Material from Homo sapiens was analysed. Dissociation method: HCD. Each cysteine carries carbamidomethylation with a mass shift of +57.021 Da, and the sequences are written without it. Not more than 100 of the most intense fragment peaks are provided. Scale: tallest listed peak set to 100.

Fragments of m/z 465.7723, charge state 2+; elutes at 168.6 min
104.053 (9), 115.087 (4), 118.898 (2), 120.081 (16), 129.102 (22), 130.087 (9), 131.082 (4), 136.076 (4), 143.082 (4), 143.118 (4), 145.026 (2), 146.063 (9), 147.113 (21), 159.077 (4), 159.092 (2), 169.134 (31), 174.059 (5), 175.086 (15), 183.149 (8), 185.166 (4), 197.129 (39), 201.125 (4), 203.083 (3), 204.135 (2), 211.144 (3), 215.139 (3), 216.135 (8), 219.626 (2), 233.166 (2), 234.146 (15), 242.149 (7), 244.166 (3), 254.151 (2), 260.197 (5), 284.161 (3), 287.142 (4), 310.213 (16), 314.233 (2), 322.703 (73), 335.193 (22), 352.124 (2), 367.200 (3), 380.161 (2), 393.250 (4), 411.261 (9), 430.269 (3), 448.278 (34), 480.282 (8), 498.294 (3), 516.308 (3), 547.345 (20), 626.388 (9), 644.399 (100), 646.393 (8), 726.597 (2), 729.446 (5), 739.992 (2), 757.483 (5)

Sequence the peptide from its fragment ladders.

From precursor m/z 465.7723 and charge 2+, the neutral mass comes to 929.530 Da.

y ladder, starting at 19.018 for water plus a proton, read from the C-terminus:
y1 147.113: +128.095 = K
y2 234.146: +87.033 = S
y3 335.193: +101.047 = T
y4 448.278: +113.085 = L/I
y5 547.345: +99.067 = V
y6 644.399: +97.054 = P
y7 757.483: +113.084 = L/I
From the final y ion to the whole peptide (MH+): 173.05 = M with the terminal +42.01

From a start of one proton (1.007), the b ions read from the N-terminal end:
b1 174.059: +173.052 = M with the terminal +42.01
b2 287.142: +113.083 = L/I

The peptide [Acetyl]-MIPVLTSK is the match, with a theoretical mass of 929.526 Da. The mass differences alone cannot distinguish L from I.

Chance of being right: 99%
What each peak is:
| m/z | ion |
|---|---|
| 104.053 | imm M |
| 129.102 | y1-H2O |
| 130.087 | y1-NH3 |
| 146.063 | a1 |
| 147.113 | y1 |
| 169.134 | PV-CO internal |
| 174.059 | b1 |
| 183.149 | IP-CO internal |
| 197.129 | PV internal |
| 211.144 | IP internal |
| 215.139 | LT internal |
| 216.135 | y2-H2O |
| 234.146 | y2 |
| 287.142 | b2 |
| 310.213 | IPV internal |
| 322.703 | y6++ |
| 335.193 | y3 |
| 411.261 | PVLT internal |
| 430.269 | y4-H2O |
| 448.278 | y4 |
| 498.294 | PVLTS internal |
| 547.345 | y5 |
| 626.388 | y6-H2O |
| 644.399 | y6 |
| 757.483 | y7 |